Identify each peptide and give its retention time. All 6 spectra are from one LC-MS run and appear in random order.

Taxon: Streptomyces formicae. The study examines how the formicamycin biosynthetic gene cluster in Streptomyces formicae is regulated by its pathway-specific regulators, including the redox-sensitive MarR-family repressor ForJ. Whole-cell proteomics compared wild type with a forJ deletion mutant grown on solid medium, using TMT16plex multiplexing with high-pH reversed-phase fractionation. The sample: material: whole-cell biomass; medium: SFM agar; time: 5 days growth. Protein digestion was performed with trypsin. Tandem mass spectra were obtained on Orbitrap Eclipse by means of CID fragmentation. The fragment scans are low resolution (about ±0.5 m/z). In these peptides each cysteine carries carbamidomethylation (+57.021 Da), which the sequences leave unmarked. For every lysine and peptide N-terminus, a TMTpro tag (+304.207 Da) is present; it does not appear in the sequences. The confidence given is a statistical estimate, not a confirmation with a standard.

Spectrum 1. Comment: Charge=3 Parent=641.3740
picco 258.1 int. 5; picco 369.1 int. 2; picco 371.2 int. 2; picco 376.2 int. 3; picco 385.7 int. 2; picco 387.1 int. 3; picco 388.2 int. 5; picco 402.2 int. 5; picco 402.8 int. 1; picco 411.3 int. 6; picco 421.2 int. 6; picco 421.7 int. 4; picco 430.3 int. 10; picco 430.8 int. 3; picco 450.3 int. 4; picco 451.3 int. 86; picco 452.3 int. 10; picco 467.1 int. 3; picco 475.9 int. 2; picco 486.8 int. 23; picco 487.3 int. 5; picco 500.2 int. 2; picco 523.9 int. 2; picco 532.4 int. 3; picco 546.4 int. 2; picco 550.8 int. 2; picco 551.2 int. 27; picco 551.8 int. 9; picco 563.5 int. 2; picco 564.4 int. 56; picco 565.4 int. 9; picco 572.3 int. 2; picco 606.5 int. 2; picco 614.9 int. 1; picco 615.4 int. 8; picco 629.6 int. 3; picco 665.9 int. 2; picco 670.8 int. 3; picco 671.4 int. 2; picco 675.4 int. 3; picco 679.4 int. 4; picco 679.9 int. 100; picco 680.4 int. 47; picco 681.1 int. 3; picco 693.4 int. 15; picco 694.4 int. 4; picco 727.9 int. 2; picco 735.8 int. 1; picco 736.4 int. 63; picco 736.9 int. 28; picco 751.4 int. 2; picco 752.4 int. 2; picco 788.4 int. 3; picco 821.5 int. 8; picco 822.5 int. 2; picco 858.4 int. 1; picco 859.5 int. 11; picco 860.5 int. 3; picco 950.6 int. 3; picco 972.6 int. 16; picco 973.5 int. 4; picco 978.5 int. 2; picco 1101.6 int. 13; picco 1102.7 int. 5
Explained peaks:
b1+	376.2
y4++	411.3
b6++	430.3
y1+	451.3
y1+ 13C	452.3
y5++	475.9
b7++	486.8
y6++	532.4
b8++	551.2
y2+	564.4
y2+ 13C	565.4
b9-H2O++	606.5
b9++	615.4
b10-H2O++	670.8
y3-H2O+	675.4
b10++	679.9
y3+	693.4
y3+ 13C	694.4
b11++	736.4
b5+	788.4
y4+	821.5
y4+ 13C	822.5
b6+	859.5
b6+ 13C	860.5
y5+	950.6
b7+	972.6
b7+ 13C	973.5
b8+	1101.6
b8+ 13C	1102.7
Candidates:
1. APVDTALEQELK [99%]
Eluted at 76.6 min

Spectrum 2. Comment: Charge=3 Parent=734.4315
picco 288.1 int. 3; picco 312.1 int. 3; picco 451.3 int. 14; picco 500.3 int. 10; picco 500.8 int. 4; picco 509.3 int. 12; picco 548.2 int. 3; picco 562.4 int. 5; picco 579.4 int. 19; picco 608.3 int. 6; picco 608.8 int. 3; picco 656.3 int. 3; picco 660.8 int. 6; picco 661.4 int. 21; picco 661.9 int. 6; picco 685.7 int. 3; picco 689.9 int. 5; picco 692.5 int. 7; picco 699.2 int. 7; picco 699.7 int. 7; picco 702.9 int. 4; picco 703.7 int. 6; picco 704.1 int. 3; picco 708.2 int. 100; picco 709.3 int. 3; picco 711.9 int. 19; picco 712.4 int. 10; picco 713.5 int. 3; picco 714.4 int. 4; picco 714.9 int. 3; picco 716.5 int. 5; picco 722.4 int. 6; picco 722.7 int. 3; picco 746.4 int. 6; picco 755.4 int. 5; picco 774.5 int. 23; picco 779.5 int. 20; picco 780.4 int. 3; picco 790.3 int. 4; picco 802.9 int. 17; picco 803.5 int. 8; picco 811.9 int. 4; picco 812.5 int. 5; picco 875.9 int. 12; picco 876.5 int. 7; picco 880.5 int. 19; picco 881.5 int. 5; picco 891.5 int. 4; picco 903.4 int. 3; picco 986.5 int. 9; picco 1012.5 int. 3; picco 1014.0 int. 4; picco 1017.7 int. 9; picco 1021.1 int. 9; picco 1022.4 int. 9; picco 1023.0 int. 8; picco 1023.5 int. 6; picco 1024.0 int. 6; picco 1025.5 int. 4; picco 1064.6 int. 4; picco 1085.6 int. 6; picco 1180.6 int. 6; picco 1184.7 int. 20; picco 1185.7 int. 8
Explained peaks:
y1+	451.3
y6++	509.3
b3+	548.2
y2-NH3+	562.4
y2+	579.4
y8++	608.3
b4+ or b10++	661.4
y3+	692.5
b11++	711.9
y10++	714.4
b5+	774.5
y4+	779.5
y4+ 13C	780.4
b13-H2O++	802.9
b13++	811.9
b14++	875.9
y5+	880.5
y5+ 13C	881.5
y14++	891.5
b7+	986.5
y6+	1017.7
b8+	1085.6
b9+	1184.7
b9+ 13C	1185.7
Candidates:
1. DAGLLPDVVHTSLQK [99%]
Eluted at 80.0 min

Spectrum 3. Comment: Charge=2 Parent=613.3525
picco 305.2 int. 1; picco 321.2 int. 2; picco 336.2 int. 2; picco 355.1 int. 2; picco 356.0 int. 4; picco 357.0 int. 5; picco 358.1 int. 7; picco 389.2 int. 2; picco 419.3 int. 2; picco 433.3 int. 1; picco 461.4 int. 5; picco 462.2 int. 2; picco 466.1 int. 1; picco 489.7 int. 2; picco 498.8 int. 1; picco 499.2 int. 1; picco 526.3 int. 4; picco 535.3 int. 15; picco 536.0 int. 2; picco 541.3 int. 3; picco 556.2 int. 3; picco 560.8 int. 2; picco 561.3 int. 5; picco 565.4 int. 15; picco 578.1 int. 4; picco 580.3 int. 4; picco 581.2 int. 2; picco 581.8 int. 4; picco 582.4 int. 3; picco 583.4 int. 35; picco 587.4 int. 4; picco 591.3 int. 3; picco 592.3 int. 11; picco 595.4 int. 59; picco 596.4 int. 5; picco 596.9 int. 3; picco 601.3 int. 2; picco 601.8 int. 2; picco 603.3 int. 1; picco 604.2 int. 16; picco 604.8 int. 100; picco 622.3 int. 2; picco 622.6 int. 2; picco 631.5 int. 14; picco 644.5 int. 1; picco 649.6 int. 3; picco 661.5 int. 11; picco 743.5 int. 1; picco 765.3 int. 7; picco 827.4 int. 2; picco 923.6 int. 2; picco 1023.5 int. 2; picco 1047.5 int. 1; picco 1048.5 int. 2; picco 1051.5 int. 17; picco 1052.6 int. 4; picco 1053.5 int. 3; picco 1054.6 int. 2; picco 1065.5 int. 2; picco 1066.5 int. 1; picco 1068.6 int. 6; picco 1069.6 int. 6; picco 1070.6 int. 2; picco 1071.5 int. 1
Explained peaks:
b1+	461.4
b1+ 13C	462.2
y4+	565.4
parent-H2O++	604.8
b3+	661.5
b5+	923.6
b6+	1051.5
b6+ 13C	1052.6
Candidates:
1. RAEVYQR [95%]
Eluted at 32.4 min

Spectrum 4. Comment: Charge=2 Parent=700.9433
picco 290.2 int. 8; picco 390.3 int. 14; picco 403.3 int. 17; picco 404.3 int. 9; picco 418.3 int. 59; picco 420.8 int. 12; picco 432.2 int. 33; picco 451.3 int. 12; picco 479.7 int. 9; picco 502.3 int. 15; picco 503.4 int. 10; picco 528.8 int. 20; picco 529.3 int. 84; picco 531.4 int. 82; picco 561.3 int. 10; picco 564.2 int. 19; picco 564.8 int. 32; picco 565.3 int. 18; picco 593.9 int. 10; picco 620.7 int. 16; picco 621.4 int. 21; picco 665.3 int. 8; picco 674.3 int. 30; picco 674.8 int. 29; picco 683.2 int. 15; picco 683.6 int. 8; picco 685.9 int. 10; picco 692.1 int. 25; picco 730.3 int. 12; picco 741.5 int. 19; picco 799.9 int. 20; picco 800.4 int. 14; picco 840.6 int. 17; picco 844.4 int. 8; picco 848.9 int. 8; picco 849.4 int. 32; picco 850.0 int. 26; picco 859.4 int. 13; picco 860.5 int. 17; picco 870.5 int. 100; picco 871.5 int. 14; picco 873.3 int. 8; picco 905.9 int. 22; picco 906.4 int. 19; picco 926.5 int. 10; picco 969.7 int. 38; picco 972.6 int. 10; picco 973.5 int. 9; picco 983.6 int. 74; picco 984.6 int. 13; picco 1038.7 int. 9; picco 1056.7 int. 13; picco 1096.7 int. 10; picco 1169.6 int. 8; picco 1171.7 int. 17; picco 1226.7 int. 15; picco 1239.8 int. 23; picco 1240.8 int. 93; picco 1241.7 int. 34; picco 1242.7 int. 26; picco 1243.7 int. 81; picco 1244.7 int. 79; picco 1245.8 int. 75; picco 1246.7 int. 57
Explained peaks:
a1+	390.3
b1+	418.3
y4+	432.2
b2+	531.4
y5+	561.3
parent-H2O++	692.1
b4+	741.5
b5+	840.6
y8+	870.5
y8+ 13C	871.5
b6+	969.7
y9+	983.6
y9+ 13C	984.6
b7-H2O+	1038.7
b7+	1056.7
b8+	1169.6
b9+	1226.7
Candidates:
1. LLPLVESIGR [99%]
Eluted at 95.6 min

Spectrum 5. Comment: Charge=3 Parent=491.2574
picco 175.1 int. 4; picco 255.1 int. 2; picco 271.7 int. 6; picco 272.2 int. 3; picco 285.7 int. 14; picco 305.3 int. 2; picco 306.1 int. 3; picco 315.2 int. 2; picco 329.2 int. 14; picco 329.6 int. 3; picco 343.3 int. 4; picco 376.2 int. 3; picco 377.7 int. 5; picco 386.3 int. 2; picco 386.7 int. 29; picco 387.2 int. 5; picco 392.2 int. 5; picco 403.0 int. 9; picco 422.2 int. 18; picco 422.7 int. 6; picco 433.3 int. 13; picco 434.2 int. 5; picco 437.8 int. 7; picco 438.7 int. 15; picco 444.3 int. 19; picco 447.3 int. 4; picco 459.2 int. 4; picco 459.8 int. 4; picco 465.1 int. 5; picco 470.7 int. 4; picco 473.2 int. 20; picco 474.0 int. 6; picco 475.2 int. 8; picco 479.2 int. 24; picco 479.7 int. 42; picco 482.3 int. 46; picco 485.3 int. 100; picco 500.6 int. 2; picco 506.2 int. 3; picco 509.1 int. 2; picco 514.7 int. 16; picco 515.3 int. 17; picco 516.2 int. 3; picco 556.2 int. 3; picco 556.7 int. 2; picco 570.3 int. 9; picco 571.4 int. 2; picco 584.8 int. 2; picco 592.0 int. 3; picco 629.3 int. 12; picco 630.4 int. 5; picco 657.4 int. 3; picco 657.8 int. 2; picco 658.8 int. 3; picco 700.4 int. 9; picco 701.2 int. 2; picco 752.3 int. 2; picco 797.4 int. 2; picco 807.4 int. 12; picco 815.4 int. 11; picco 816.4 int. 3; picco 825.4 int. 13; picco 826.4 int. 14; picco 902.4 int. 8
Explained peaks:
y1+	175.1
y2+	272.2
b2++	285.7
b3++	329.2
y3+	343.3
b4++	386.7
b5++	422.2
b1+	433.3
b1+ 13C	434.2
y4+	444.3
b6++	479.7
parent-H2O+++	485.3
b7++	514.7
y5+	515.3
y5+ 13C	516.2
b2+	570.3
b2+ 13C	571.4
y6+	629.3
y6+ 13C	630.4
b3+	657.4
y7+	700.4
y7+ 13C	701.2
y8-H2O+	797.4
y8+	815.4
y8+ 13C	816.4
b5-H2O+	825.4
b5-NH3+	826.4
y9+	902.4
Candidates:
1. QHSDANATAPR [99%]
Eluted at 23.8 min

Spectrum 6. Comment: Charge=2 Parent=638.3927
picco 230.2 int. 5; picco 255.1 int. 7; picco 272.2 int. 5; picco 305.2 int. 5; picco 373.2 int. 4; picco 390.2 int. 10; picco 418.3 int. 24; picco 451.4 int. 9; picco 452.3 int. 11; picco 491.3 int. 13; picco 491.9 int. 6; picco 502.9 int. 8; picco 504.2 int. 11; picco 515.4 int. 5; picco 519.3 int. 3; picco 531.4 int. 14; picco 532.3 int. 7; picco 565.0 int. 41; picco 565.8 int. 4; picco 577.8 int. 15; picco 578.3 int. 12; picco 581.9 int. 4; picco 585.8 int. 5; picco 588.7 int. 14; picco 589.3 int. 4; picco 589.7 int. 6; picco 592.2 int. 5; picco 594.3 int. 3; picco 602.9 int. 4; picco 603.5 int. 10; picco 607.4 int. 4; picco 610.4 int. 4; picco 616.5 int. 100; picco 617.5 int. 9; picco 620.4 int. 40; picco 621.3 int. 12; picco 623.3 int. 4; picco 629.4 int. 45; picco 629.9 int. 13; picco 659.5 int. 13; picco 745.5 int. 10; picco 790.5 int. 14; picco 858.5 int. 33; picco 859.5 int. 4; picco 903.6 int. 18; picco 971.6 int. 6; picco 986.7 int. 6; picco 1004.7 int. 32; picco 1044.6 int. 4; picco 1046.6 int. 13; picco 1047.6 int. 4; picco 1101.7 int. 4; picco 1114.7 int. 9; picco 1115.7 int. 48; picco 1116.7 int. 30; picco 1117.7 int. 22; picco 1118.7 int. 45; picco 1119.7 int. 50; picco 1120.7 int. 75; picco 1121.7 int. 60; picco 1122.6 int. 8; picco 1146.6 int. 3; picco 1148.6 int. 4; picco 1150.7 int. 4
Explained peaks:
y2-NH3+	255.1
y2+	272.2
a1+	390.2
b1+	418.3
b2+	531.4
parent-H2O++	629.4
b3+	659.5
y6+	745.5
b4+	790.5
y7+	858.5
y7+ 13C	859.5
b5+	903.6
b6-H2O+	986.7
b6+	1004.7
b7+	1101.7
Candidates:
1. LLQMLTPR [99%]
Eluted at 91.7 min